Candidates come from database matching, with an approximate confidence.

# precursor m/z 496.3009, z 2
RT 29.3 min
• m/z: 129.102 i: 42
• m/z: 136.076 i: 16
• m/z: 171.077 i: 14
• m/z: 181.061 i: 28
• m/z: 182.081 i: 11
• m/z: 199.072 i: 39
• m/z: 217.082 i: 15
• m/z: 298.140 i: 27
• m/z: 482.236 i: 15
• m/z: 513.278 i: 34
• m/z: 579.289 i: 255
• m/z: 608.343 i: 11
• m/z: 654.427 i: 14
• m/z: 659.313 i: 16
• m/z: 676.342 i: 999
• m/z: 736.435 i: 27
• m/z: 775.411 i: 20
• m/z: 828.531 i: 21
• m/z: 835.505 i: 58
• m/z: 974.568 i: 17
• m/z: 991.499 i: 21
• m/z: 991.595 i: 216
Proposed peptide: GVVKKVAQY
Reliability: good
Other candidates: none close
Chemical formula: C46H78N12O12 | Calculated monoisotopic mass: 990.5862 Da | Precursor mass error: +1.0 ppm | Protein match: V-type proton ATPase subunit C 1 (ATP6V1C1, P21283) | Position in protein: 67-75 | Organism: Homo sapiens | Measured neutral mass: 990.587 Da
Peak assignments: {"182.081": "y1+", "608.343": "y5+", "736.435": "y6+", "835.505": "y7+", "129.102": "a2+", "991.595": "precursor+", "136.076": "immonium Y"}

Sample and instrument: The specimen is from Homo sapiens. Sample details: material: primary tumor tissue (large intestine); clinical group: colorectal adenocarcinoma; extract: HLA class I peptides (W6/32 immunoprecipitation). Sample preparation did not include digestion with a protease. Spectrometer: Orbitrap Ascend.